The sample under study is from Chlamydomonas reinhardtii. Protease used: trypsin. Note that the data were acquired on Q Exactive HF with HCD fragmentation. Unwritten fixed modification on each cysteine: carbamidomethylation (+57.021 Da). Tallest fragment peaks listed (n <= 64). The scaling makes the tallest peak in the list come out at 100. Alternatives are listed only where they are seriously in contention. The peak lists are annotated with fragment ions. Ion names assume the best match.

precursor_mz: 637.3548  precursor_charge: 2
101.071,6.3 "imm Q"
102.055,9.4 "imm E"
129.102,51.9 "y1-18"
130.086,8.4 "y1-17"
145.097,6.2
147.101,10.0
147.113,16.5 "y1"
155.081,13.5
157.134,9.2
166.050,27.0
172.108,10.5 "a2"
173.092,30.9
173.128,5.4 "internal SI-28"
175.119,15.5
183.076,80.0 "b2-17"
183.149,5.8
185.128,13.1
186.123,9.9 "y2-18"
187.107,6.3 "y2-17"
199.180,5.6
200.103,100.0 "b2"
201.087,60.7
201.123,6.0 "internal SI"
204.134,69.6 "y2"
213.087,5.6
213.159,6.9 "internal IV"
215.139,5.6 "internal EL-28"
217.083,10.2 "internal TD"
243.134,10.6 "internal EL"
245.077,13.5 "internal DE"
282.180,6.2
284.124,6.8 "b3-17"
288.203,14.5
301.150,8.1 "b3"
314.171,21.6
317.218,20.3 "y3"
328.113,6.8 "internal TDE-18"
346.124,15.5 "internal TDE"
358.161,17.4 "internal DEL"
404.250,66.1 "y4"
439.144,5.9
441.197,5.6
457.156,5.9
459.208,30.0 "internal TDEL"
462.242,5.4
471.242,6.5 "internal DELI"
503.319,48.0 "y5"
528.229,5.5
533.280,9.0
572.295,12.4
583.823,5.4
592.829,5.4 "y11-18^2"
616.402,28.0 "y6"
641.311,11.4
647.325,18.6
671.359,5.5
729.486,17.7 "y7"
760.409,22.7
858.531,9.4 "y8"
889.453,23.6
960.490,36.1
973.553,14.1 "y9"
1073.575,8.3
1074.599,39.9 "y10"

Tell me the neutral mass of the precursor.
Using (m/z − 1.00728) × 2, the mass is 1272.695 Da.

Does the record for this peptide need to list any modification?
No, none.

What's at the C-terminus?
K, lysine.

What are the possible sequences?
AQTDELIVSIGK [99%]

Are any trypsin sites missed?
None.

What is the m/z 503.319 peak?
m/z 503.319 = y5; the last 5 residues (VSIGK), charge 1+.

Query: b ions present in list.
b2 and b3.